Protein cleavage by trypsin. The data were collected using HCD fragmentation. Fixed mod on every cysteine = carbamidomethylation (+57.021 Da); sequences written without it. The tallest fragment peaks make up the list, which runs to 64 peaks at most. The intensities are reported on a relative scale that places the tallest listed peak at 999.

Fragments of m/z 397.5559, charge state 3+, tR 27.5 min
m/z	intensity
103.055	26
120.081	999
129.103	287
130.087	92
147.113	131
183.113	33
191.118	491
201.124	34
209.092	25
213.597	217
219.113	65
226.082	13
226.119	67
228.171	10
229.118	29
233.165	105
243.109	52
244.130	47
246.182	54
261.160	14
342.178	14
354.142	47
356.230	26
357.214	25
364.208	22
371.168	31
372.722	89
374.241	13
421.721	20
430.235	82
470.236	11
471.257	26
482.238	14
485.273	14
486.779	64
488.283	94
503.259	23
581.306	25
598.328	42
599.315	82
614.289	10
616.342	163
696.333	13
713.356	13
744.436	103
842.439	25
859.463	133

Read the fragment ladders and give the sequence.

The uncharged mass of the precursor at m/z 397.5559 (3+) is 1189.646 Da.

y-ion series, C-terminus onward, starting at 19.018 (water plus a proton):
y1 147.113: +128.095 = K
y2 246.182: +99.069 = V
y3 374.241: +128.059 = Q
y4 488.283: +114.042 = N
y5 616.342: +128.059 = Q
y6 744.436: +128.094 = K
y7 859.463: +115.027 = D
Remaining mass between the last y ion and MH+: 331.19 = an unassigned stretch

Result: [331.19 Da]DKQNQVK, incomplete where a mass is shown.

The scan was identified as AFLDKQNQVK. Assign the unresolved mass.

- AFL: calculated 331.190, observed 331.19
The peptide's calculated mass is 1189.646 Da.

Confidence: high, 99%
Fragment annotation:
imm. F: 120.081
y1-H2O: 129.103
y1-NH3: 130.087
y1: 147.113
a2: 191.118
internal LD-CO: 201.124
b2: 219.113
y2-H2O: 228.171
internal LD: 229.118
internal FL-CO: 233.165
internal QN: 243.109
internal DK: 244.130
y2: 246.182
internal FL: 261.160
internal NQV: 342.178
y3-H2O: 356.230
y3-NH3: 357.214
y6-NH3 2+: 364.208
internal QNQ: 371.168
y6 2+: 372.722
y3: 374.241
y7-NH3 2+: 421.721
y7 2+: 430.235
internal QNQV: 470.236
y4-NH3: 471.257
internal LDKQ: 485.273
y8 2+: 486.779
y4: 488.283
y5-NH3: 599.315
y5: 616.342
y6: 744.436
y7-NH3: 842.439
y7: 859.463